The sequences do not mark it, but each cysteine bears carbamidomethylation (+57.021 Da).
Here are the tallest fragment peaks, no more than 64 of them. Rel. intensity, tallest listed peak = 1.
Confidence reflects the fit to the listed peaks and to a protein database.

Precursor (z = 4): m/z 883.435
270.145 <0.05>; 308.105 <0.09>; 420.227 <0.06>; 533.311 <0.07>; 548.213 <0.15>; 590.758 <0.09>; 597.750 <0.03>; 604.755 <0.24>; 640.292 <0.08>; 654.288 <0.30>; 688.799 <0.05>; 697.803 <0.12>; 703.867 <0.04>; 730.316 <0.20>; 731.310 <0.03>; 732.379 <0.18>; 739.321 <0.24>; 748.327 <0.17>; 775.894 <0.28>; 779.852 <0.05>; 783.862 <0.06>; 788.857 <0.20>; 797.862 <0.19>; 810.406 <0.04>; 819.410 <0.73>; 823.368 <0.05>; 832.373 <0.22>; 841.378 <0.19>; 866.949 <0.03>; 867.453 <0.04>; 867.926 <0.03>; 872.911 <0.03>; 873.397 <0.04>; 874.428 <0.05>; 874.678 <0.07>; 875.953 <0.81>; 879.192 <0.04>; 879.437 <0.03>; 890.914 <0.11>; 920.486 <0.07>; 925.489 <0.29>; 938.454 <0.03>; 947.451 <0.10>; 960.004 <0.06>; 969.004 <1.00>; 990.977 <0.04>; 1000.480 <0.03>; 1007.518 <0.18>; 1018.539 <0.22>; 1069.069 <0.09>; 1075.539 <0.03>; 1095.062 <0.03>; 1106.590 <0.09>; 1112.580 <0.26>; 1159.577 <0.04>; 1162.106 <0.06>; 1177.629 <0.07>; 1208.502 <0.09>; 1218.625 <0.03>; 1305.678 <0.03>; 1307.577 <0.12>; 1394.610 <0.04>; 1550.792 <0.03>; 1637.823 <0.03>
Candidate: FCKYEHDDIVSTVSVLSSGTQAVSGSKDICIK - 0.99
Modified residues: only the fixed ones
Elemental formula: C151H244N40O53S2
Cleavages seen: 20 of 31
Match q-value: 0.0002
Source protein: Methylosome protein WDR77 (WDR77, Q9BQA1)
Taxon: Homo sapiens
Precursor neutral mass: 3529.711 Da
Order taken from the database: F1-C2, K3-D8, G25-D28, C30-K32
Ion assignments: b2 308.105 | y3 420.227 | y4 533.311 | b8^2+ 548.213 | b9^2+ 604.755 | b10^2+ 654.288 | b11-H2O^2+ 688.799 | b11^2+ 697.803 | y13^2+ 703.867 | y14^2+ 732.379 | b12-H2O^2+ 739.321 | b12^2+ 748.327 | y15^2+ 775.894 | b13-H2O^2+ 788.857 | b13^2+ 797.862 | y16-H2O^2+ 810.406 | y16^2+ 819.410 | b14-H2O^2+ 832.373 | b14^2+ 841.378 | y17-H2O^2+ 866.949 | y17-H2O^2+ isotope 867.453 | y17^2+ 875.953 | b15^2+ 890.914 | y8 920.486 | y18^2+ 925.489 | b16-H2O^2+ 938.454 | b16^2+ 947.451 | y19-H2O^2+ 960.004 | y19^2+ 969.004 | b17^2+ 990.977 | y9 1007.518 | y20^2+ 1018.539 | y21^2+ 1069.069 | y10 1106.590 | y22^2+ 1112.580 | y23^2+ 1162.106 | y11 1177.629 | b9 1208.502 | y12 1305.678 | b10 1307.577 | b11 1394.610 | y15 1550.792 | y16 1637.823

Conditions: The biological material was derived from Homo sapiens. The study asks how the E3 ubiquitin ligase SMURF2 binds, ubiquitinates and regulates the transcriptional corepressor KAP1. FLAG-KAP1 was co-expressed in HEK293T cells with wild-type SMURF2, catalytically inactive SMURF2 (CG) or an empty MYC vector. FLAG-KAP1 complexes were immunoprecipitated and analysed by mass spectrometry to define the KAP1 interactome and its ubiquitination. Recorded for this sample: strain: HEK293T; material: cells; genotype: FLAG-KAP1 overexpression. The proteins were cleaved with trypsin. MS/MS on Q Exactive, fragmentation by HCD.